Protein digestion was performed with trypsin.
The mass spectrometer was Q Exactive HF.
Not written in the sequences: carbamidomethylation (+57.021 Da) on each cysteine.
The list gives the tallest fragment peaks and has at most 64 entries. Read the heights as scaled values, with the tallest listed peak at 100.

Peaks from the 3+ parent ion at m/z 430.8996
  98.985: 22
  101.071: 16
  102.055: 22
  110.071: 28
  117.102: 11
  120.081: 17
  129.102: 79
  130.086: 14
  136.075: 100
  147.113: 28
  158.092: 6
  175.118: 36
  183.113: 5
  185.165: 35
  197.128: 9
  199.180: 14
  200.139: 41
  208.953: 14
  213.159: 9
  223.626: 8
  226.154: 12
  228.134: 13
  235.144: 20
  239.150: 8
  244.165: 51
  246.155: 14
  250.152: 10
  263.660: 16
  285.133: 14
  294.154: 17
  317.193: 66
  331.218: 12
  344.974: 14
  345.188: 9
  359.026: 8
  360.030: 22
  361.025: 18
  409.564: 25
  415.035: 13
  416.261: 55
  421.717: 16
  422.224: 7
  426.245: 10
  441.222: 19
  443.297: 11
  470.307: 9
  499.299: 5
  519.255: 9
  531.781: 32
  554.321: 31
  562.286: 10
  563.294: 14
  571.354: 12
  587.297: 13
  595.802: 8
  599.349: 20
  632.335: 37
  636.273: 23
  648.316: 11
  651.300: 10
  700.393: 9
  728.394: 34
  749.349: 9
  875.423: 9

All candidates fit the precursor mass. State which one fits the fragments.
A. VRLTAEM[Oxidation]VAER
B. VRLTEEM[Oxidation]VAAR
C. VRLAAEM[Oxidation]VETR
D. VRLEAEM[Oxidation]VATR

Answer B: VRLTEEM[Oxidation]VAAR.

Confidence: 99%
Ion assignments: [(102.055, "imm(E)"), (120.081, "b_2-NH3++"), (158.092, "y_1-NH3+"), (175.118, "y_1+"), (239.150, "b_2-NH3+"), (246.155, "y_2+"), (317.193, "y_3+"), (409.564, "p-CH4SO+++"), (416.261, "y_4+"), (470.307, "b_4+"), (499.299, "y_5-CH4SO+"), (563.294, "y_5+"), (571.354, "a_5+"), (599.349, "b_5+"), (700.393, "a_6+"), (728.394, "b_6+"), (875.423, "b_7+")]